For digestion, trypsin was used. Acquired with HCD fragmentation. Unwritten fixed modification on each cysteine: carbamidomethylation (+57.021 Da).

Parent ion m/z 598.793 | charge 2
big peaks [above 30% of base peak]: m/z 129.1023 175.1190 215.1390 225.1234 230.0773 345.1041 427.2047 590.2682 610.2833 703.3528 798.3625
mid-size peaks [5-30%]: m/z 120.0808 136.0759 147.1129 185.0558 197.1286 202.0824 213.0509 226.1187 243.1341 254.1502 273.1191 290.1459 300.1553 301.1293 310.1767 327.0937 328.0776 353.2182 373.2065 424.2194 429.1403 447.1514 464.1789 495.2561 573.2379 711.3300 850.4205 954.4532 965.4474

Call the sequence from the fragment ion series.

The precursor is at m/z 598.793, its charge is 2+, and its neutral mass is 1195.571 Da.

Here is the y series, read from the C-terminus and starting from water plus a proton (19.018):
y1 147.1129: +128.0951 = K
y2 310.1767: +163.0638 = Y
y3 424.2194: +114.0427 = N
y4 495.2561: +71.0367 = A
y5 610.2833: +115.0272 = a gap consistent with D
y6 711.3300: +101.0467 = T
y7 798.3625: +87.0325 = S
y? 954.4532: +156.0907 = a gap that fits R, or G + V (order open)
What is left from the last y ion to MH+: 242.13 = a gap that fits E + L/I, or K + N (order open)

b ions in order from the N-terminus, measured from a proton (1.007):
b2 243.1341: +242.1268 = a gap that fits E + L/I, or K + N (order open)
b3 300.1553: +57.0212 = G

Joining the ladders at b 300.1553 and y 798.3625: 99.07 = V

What the steps support is (242.1268 Da)GVST(115.0272 Da)ANYK; they leave the rest open.

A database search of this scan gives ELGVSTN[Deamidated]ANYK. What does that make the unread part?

EL weighs 242.127, for the gap of 242.1268.
N[Deamidated] weighs 115.027, for the gap of 115.0272.
Whole peptide: calculated 1195.572 Da, measured 1195.571.

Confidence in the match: very strong
Peak labels: 129.1023 [y1-H2O]; 136.0759 [immonium Y]; 147.1129 [y1]; 215.1390 [a2]; 225.1234 [b2-H2O]; 243.1341 [b2]; 300.1553 [b3]; 310.1767 [y2]; 424.2194 [y3]; 464.1789 [internal N[Deamidated]ANY]; 495.2561 [y4]; 610.2833 [y5]; 711.3300 [y6]; 798.3625 [y7]; 954.4532 [y9]